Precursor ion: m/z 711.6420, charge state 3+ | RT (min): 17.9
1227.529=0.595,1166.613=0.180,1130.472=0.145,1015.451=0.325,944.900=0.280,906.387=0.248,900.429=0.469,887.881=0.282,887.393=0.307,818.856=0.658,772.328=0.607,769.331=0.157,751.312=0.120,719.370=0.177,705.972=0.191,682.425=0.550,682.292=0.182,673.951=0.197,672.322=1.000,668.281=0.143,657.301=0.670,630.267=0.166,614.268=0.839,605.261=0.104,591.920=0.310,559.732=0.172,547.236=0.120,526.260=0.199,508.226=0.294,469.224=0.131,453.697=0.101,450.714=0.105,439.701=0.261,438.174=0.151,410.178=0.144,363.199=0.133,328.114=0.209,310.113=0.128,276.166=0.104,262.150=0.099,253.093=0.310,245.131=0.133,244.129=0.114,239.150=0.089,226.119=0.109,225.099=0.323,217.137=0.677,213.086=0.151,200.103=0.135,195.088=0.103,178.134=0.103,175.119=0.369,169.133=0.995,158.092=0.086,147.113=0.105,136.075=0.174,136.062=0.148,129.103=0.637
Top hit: LMDHGQSHPDDKDMYSTR
Reliability: 0.99
Alternative assignments: none found
Mods: none; Elemental formula: C87H133N27O32S2; Theoretical neutral mass: 2131.9051 Da; Precursor mass error: -0.5 ppm; Share of listed intensity explained: 65%; Backbone bonds with an ion: 16 of 17; Protein match: MICOS complex subunit Mic27 (Apool, Q78IK4); Residues: 247-264; Species: Mus musculus
Matched peaks: 175.119 (y1+), 276.166 (y2+), 363.199 (y3+), 526.260 (y4+), 657.301 (y5+), 772.328 (y6+), 900.429 (y7+), 450.714 (y7++), 1015.451 (y8+), 508.226 (y8++), 1130.472 (y9+), 1227.529 (y10+), 614.268 (y10++), 818.856 (y14++), 591.920 (y15+++), 944.900 (y16++), 630.267 (y16+++), 673.951 (y17+++), 245.131 (b2+), 682.292 (b6+), 769.331 (b7+), 906.387 (b8+), 453.697 (b8++), 559.732 (b10++), 158.092 (y1-NH3+), 605.261 (y10-H2O++), 751.312 (b7-H2O+), 217.137 (a2+), 705.972 (precursor-NH3+++), 195.088 (internal-HG), 213.086 (internal-PD), 225.099 (internal-SH), 244.129 (internal-DK), 253.093 (internal-DH), 310.113 (internal-DHG), 328.114 (internal-PDD), 410.178 (internal-HGQS), 438.174 (internal-DHGQ), 136.075 (Y immonium)

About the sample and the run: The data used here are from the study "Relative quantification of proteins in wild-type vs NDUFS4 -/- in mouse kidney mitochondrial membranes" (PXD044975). Sample organism: Mus musculus. Kidney mitochondrial membranes (20 µg) digested with trypsin in 0.5% deoxycholate for 48 h; deoxycholate removed by ethyl acetate extraction; nano C18 reverse-phase LC, 84 min gradient; Q Exactive Plus, HCD top-10 DDA, label-free. Sample details: material: kidney mitochondrial membranes; genotype: wild type; health: healthy; time: age 4-5 weeks. The digesting enzyme was trypsin. The method of fragmentation was HCD.